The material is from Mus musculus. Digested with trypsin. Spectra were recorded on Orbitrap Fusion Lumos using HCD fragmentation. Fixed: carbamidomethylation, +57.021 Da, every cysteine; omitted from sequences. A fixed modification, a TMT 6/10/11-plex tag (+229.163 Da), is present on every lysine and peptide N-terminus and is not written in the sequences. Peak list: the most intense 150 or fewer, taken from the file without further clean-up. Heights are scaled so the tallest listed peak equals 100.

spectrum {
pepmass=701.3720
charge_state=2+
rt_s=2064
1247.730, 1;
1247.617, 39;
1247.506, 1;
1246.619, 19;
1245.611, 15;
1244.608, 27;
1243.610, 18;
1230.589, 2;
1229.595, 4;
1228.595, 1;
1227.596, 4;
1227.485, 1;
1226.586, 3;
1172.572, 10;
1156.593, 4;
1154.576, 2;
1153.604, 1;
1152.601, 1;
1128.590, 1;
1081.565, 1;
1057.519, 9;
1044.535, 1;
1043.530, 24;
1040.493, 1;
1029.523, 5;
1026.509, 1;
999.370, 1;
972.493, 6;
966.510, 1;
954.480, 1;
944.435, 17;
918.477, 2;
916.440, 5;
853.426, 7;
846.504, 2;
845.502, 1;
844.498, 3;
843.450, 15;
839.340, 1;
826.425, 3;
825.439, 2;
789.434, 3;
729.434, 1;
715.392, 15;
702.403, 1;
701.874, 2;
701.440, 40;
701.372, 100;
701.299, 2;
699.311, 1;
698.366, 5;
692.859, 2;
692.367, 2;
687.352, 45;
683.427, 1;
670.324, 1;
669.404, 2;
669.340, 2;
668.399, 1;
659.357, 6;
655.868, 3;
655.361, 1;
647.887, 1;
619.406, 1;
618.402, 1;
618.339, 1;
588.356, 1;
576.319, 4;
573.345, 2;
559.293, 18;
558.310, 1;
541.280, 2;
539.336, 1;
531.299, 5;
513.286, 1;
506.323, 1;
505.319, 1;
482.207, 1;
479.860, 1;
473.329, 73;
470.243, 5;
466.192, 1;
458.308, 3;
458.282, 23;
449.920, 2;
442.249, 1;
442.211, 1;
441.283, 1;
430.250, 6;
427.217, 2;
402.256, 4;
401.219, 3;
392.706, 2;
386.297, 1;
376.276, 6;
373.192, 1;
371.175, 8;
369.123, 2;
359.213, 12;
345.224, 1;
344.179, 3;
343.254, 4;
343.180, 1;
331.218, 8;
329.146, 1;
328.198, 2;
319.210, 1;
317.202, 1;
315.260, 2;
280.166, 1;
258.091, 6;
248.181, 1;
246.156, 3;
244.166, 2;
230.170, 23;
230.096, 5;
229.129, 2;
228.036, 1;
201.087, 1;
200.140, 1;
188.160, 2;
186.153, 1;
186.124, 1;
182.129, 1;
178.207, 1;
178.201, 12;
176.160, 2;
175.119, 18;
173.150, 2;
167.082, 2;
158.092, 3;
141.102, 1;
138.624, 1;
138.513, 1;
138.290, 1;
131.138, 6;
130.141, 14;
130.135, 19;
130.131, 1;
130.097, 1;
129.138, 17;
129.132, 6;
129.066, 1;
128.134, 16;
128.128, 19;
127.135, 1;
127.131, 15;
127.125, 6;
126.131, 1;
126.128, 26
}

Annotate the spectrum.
{"126.13": "reporter", "126.13": "reporter", "127.13": "reporter", "127.13": "reporter", "127.14": "reporter", "128.13": "reporter", "128.13": "reporter", "129.13": "reporter", "129.14": "reporter", "130.13": "reporter", "130.14": "reporter", "130.14": "reporter", "131.14": "reporter", "158.09": "y1-NH3", "175.12": "y1", "229.13": "y2-NH3", "230.17": "whole tag", "246.16": "y2", "328.20": "y3-NH3", "329.15": "int AEQ", "331.22": "a1", "345.22": "y3", "359.21": "b1", "371.18": "int PCL", "373.19": "int CLV", "402.26": "a2", "430.25": "b2", "441.28": "y4-NH3", "458.31": "y4", "470.24": "int PCLV", "531.30": "a3", "541.28": "b3-H2O", "559.29": "b3", "618.34": "y5", "659.36": "a4", "669.34": "b4-H2O", "670.32": "b4-NH3", "687.35": "b4", "692.37": "p-H2O++", "692.86": "p-NH3++", "698.37": "y6-NH3", "701.37": "p++", "701.87": "p++ iso1", "715.39": "y6", "826.43": "y7-NH3", "843.45": "y7", "916.44": "a6", "944.44": "b6", "954.48": "y8-H2O", "972.49": "y8", "1026.51": "y9-NH3", "1029.52": "a7", "1040.49": "b7-NH3", "1043.53": "y9", "1044.54": "y9 iso1", "1057.52": "b7", "1128.59": "a8", "1156.59": "b8"}

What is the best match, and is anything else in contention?
EAEQPCLVAR [99%]

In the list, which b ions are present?
b1, b2, b3, b4, b6, b7 and b8.

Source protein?
Opioid growth factor receptor (Ogfr, Q99PG2), residues 411 to 420.

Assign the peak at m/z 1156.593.
For m/z 1156.593, the assignment is b8: the first 8 residues (EAEQPCLV), charge 1+.